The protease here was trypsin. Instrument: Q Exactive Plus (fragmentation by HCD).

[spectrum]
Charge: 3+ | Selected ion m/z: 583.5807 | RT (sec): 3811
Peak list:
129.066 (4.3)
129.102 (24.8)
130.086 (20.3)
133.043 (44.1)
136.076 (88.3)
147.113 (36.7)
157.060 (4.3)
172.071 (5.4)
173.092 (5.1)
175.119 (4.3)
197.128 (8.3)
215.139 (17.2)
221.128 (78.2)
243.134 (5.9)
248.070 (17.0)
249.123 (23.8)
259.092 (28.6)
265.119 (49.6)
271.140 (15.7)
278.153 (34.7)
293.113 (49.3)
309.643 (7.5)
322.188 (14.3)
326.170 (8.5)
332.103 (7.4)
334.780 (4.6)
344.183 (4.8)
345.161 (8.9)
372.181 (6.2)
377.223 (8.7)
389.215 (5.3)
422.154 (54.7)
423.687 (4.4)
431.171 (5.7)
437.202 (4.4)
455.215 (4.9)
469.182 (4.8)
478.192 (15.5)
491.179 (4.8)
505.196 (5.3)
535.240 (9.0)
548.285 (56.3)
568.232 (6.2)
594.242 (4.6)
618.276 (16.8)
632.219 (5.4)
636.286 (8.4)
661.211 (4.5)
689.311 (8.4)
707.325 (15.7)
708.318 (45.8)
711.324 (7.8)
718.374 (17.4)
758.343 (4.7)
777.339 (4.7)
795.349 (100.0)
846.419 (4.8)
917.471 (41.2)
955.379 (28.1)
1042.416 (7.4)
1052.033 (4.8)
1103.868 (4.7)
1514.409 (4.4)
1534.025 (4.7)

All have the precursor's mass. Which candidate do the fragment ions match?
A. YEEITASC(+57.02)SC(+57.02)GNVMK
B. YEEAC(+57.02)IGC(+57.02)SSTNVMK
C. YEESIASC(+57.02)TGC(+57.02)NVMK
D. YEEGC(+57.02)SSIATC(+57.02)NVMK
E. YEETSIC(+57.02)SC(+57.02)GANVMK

Chosen: A (YEEITASC(+57.02)SC(+57.02)GNVMK).

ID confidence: 0.99
Labelled peaks: 147.113 is y1; 278.153 is y2; 377.223 is y3; 548.285 is y5; 708.318 is y6; 795.349 is y7; 955.379 is y8; 478.192 is y8²⁺; 1042.416 is y9; 293.113 is b2; 422.154 is b3; 535.240 is b4; 636.286 is b5; 707.325 is b6; 129.102 is y1-H2O; 130.086 is y1-NH3; 777.339 is y7-H2O; 618.276 is b5-H2O; 689.311 is b6-H2O; 265.119 is a2; 172.071 is GN internal; 173.092 is TA internal; 197.128 is IT-H2O internal; 215.139 is IT internal; 243.134 is EI internal; 248.070 is SC(+57.02) internal; 259.092 is EE internal; 271.140 is GNV internal; 326.170 is EIT-H2O internal; 332.103 is C(+57.02)GN internal; 344.183 is EIT internal; 345.161 is NVM internal; 431.171 is C(+57.02)GNV internal; 133.043 is immonium C(cam); 136.076 is immonium Y